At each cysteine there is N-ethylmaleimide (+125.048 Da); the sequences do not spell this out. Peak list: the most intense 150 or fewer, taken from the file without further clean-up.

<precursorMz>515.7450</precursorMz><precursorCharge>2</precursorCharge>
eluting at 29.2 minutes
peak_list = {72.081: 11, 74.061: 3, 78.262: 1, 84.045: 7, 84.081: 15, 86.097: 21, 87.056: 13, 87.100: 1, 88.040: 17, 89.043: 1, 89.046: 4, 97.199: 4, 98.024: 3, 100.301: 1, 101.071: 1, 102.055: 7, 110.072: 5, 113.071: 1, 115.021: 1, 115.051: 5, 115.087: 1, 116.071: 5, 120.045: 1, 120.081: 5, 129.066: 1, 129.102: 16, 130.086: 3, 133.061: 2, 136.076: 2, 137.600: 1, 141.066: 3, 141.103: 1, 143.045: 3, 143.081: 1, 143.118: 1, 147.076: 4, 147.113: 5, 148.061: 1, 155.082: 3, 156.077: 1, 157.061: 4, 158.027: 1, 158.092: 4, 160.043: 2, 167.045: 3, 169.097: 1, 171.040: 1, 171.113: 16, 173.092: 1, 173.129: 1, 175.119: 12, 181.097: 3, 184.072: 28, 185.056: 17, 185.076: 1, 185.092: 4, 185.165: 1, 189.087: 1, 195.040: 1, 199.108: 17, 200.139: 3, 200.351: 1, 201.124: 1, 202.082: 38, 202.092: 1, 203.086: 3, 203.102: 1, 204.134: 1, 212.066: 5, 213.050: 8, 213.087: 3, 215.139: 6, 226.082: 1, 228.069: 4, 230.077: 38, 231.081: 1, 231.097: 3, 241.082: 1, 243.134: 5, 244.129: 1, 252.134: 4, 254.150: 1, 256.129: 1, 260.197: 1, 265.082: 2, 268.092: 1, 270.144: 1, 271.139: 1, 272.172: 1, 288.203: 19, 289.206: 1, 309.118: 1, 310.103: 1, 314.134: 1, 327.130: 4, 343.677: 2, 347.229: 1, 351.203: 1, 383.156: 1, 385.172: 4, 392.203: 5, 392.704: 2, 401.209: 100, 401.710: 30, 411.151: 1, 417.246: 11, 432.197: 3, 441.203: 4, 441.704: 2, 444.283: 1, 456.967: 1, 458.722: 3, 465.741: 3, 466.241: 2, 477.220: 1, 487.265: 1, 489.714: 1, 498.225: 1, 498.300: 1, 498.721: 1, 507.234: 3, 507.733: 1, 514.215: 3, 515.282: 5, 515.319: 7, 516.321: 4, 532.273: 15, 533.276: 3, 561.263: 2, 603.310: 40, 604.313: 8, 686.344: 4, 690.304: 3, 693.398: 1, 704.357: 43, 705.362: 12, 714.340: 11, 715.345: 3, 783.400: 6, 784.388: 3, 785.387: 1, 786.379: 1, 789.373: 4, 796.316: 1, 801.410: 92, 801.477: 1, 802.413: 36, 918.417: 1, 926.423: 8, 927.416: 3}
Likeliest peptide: NDPTADELR, confident
Modified residues: none | Molecular formula: C41H67N13O18 | Calculated mass: 1029.4727 Da | Mass error: +2.7 ppm | Explained intensity: 71% | Bonds covered: 8 of 8 | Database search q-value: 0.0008 | Protein: Nuclear anchorage protein 1 (anc-1, Q9N4M4) | Organism: Caenorhabditis elegans | Measured neutral mass: 1029.475 Da | Peptide ends: one end was not made by the enzyme | Order not fixed by the main ion series: none
Assigned peaks: 175.119 is y1, 288.203 is y2, 417.246 is y3, 532.273 is y4, 603.310 is y5, 704.357 is y6, 801.410 is y7, 401.209 is y7^2+, 458.722 is y8^2+, 230.077 is b2, 327.130 is b3, 158.092 is y1-17, 686.344 is y6-18, 343.677 is y6-18^2+, 783.400 is y7-18, 784.388 is y7-17, 392.203 is y7-18^2+, 212.066 is b2-18, 213.050 is b2-17, 309.118 is b3-18, 310.103 is b3-17, 411.151 is b4-17, 87.056 is a1, 202.082 is a2, 507.234 is precursor-17^2+, 155.082 is internal-TA-18, 171.113 is internal-PT-28, 173.092 is internal-TA, 181.097 is internal-PT-18, 185.092 is internal-DP-28, 199.108 is internal-PT, 213.087 is internal-DP, 215.139 is internal-EL-28, 243.134 is internal-EL, 252.134 is internal-PTA-18, 270.144 is internal-PTA, 314.134 is internal-DPT, 385.172 is internal-DPTA, 514.215 is internal-PTADE, 74.061 is immonium T, 84.045 is immonium E-18, 86.097 is immonium L/I, 88.040 is immonium D, 102.055 is immonium E, 87.100 is immonium L/I isotope, 89.043 is immonium D isotope, 203.086 is a2 isotope, 231.081 is b2 isotope, 289.206 is y2 isotope, 392.704 is y7-18^2+ isotope, 401.710 is y7^2+ isotope, 507.733 is precursor-17^2+ isotope, 533.276 is y4 isotope, 604.313 is y5 isotope, 705.362 is y6 isotope, 785.387 is y7-17 isotope, 802.413 is y7 isotope

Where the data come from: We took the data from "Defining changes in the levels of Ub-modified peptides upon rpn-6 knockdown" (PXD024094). Source organism: Caenorhabditis elegans. Worms lysed in urea, trypsin digested, diGly (K-ε-GG) antibody enrichment of Ub-peptides, C18 StageTip cleanup, label-free LC-MS/MS on Q Exactive Plus. Sample details: material: whole worms; genotype: wild type; time: day 5 of adulthood; extract: diGly (K-ε-GG) peptide enrichment; treatment: vector RNAi (control). Cleavage enzyme: trypsin. For these spectra the fragmentation method was HCD.